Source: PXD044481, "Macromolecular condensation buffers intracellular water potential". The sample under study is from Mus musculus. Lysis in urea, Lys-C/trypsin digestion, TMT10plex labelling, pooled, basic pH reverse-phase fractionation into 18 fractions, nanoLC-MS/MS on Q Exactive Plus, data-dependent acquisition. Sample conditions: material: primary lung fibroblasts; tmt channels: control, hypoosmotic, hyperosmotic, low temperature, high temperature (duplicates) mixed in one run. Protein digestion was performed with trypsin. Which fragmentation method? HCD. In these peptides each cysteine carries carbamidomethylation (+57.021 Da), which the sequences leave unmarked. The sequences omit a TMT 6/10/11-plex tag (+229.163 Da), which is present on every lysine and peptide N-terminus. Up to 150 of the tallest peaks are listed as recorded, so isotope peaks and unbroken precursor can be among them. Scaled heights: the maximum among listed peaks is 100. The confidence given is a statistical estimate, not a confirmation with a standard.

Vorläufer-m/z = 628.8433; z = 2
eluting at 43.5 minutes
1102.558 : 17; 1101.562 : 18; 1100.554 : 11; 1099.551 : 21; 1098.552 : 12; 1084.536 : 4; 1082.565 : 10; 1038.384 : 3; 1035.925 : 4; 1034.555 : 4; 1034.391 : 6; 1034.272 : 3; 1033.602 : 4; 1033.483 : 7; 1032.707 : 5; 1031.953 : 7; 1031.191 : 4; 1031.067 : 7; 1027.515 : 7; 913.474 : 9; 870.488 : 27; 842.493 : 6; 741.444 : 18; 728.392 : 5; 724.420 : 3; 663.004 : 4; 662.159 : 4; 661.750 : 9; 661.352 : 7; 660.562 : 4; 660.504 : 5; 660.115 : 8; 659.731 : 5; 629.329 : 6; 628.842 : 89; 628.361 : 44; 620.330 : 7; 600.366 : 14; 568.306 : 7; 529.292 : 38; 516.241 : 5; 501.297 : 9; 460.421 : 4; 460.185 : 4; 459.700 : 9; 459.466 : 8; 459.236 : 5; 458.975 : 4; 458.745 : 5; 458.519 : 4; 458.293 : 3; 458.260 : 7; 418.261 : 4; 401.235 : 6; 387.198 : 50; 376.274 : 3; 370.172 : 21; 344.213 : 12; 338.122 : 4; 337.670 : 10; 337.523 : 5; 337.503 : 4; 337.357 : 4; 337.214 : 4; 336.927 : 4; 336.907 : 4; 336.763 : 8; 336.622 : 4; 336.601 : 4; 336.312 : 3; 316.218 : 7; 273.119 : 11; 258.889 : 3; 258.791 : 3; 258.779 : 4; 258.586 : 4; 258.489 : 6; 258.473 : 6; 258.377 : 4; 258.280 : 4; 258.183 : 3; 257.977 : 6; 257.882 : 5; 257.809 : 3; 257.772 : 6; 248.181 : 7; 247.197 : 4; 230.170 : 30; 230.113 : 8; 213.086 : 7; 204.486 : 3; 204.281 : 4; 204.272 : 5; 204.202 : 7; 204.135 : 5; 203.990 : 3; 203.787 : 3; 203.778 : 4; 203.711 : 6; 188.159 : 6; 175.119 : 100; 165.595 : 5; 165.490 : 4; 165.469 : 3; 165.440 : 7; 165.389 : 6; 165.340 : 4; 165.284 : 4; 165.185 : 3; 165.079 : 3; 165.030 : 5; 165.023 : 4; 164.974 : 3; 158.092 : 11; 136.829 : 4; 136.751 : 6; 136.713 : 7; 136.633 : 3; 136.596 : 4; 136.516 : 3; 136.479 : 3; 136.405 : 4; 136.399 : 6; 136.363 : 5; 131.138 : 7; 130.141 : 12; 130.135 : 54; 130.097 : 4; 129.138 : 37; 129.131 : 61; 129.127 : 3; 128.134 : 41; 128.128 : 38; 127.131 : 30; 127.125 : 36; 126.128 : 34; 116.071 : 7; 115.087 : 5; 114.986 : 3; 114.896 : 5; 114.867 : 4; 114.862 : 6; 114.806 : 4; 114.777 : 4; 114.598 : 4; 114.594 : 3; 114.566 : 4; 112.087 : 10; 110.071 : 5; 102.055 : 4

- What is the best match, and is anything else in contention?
  NGQVIEPDR, probability 0.99

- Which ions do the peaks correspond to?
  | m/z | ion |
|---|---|
| 102.055 | Imm-E |
| 112.087 | Imm-R-NH3 |
| 126.128 | tag reporter |
| 127.125 | tag reporter |
| 127.131 | tag reporter |
| 128.128 | tag reporter |
| 128.134 | tag reporter |
| 129.127 | tag reporter |
| 129.131 | tag reporter |
| 129.138 | tag reporter |
| 130.135 | tag reporter |
| 130.141 | tag reporter |
| 131.138 | tag reporter |
| 158.092 | y1-NH3 |
| 175.119 | y1 |
| 230.170 | cleaved tag |
| 273.119 | y2-NH3 |
| 316.218 | a1 |
| 344.213 | b1 |
| 370.172 | y3-NH3 |
| 387.198 | y3 |
| 401.235 | b2 |
| 501.297 | a3 |
| 516.241 | y4 |
| 529.292 | b3 |
| 620.330 | prec-NH3++ |
| 628.842 | prec++ |
| 724.420 | b5-NH3 |
| 728.392 | y6 |
| 741.444 | b5 |
| 842.493 | a6 |
| 870.488 | b6 |
| 913.474 | y8 |
| 1082.565 | b8 |

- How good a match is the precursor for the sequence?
  The m/z should be 628.8435 in theory, so the error is -0.2 ppm.

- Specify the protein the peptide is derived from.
  C3H1-type domain-containing protein (Zc3h7a, Q3UBH9), residues 717 to 725.

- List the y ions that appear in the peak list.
  y1, y3, y4, y6 and y8.